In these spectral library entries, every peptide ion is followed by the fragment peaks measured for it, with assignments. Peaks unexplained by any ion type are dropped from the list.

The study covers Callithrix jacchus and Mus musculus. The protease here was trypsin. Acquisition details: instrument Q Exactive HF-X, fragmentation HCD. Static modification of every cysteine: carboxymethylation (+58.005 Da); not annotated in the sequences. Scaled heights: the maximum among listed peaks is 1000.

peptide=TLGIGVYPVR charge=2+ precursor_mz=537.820
86.097 (I=1000) imm. L/I
136.076 (I=549) imm. Y
143.118 (I=148) internal-LG-CO
158.092 (I=42) y1-NH3
171.112 (I=92) internal-LG
175.119 (I=231) y1
187.144 (I=304) a2
197.128 (I=46) b2-H2O
215.139 (I=114) b2
254.149 (I=26) b3-H2O
272.160 (I=95) b3
354.210 (I=29) y3-NH3
534.302 (I=43) y4
690.394 (I=139) y6
860.496 (I=112) y8
Posterior probability: 0.99

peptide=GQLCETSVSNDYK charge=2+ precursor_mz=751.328
129.102 (I=155) y1-H2O
130.087 (I=58) y1-NH3
136.075 (I=352) imm. Y
147.113 (I=87) y1
158.092 (I=52) a2
169.061 (I=359) b2-NH3
186.087 (I=1000) b2
247.111 (I=97) internal-LC-CO
275.105 (I=53) internal-LC
279.097 (I=132) internal-DY
299.171 (I=132) b3
310.176 (I=111) y2
317.108 (I=56) internal-SND
404.145 (I=69) internal-LCE
626.277 (I=190) y5
725.344 (I=74) y6
812.375 (I=140) y7
913.429 (I=184) y8
1042.458 (I=119) y9
1203.486 (I=186) y10
1316.557 (I=73) y11
Posterior probability: 0.99

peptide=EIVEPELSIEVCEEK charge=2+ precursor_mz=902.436
129.102 (I=424) y1-H2O
147.113 (I=98) y1
199.108 (I=148) internal-EP-CO
201.123 (I=184) internal-LS
215.139 (I=787) a2
225.123 (I=123) b2-H2O
227.102 (I=313) internal-EP
229.118 (I=368) internal-VE
243.133 (I=808) b2
258.145 (I=89) y2-H2O
259.092 (I=103) internal-EE
324.191 (I=338) b3-H2O
340.189 (I=138) internal-PEL
342.202 (I=267) b3
427.218 (I=82) internal-PELS
471.243 (I=82) b4
566.207 (I=176) y4
665.280 (I=177) y5
667.314 (I=170) y11²⁺
669.345 (I=80) internal-PELSIE
794.320 (I=207) y6
907.406 (I=183) y7
994.438 (I=340) y8
1107.520 (I=279) y9
1236.569 (I=117) y10
1333.616 (I=1000) y11
1462.664 (I=163) y12
1561.714 (I=95) y13
Posterior probability: 0.99